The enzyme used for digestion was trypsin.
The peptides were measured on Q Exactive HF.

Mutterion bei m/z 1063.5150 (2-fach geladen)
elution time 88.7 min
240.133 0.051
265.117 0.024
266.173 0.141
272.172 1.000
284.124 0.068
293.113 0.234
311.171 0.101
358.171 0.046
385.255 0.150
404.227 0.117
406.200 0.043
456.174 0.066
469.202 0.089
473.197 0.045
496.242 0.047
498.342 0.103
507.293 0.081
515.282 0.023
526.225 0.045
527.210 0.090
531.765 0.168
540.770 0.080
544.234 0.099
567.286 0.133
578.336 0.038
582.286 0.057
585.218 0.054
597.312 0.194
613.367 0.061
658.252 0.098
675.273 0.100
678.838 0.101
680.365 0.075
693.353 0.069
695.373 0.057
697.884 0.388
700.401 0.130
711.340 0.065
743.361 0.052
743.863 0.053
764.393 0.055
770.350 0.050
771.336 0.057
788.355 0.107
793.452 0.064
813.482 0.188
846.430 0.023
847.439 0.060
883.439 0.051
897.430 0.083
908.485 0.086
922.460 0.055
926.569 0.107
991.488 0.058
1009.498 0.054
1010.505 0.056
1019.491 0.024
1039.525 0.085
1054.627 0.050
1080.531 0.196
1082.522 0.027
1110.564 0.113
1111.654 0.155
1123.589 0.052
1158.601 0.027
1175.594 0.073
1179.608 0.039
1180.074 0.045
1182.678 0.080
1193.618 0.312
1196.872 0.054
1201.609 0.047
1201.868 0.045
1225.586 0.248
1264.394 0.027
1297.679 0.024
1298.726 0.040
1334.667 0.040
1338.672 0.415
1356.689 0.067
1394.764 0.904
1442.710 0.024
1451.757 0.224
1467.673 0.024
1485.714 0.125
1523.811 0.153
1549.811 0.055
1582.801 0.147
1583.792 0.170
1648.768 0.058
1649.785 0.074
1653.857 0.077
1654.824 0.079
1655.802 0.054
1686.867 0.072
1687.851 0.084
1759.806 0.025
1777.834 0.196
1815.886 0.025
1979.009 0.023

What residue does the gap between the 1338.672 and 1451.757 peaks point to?
Gap 113.085: leucine or isoleucine (L/I), residue mass 113.084.

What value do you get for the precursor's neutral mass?
2125.015 Da, which is the difference m/z − 1.00728 multiplied by 2.

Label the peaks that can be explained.
y3 +TQR = 404.227, y4 +Y = 567.286, y5 +L = 680.365, y6 +L = 793.452, y7 +D = 908.485, y8 +M = 1039.525, y9 +A = 1110.564, y10 +D = 1225.586, y11 +I = 1338.672, y12 +I = 1451.757, y13 +M = 1582.801, y14 +A = 1653.857, b5 = 473.197, b6 +A = 544.234, b7 +M = 675.273, b8 +I = 788.355, b5-NH3 = 456.174, b6-H2O = 526.225, b6-NH3 = 527.210, b7-NH3 = 658.252, b8-H2O = 770.350, b8-NH3 = 771.336, b9-H2O = 883.439, y13 iso1 = 1583.792

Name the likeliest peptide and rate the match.
1. NATDAAMIIDAMDLLYTQR: 99%

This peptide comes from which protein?
Slr1870 protein (slr1870, P73622), residues 74 to 92.

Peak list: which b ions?
b5, b6, b7 and b8.

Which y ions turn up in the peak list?
y3, y4, y5, y6, y7, y8, y9, y10, y11, y12, y13 and y14.

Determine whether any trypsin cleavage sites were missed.
There are none.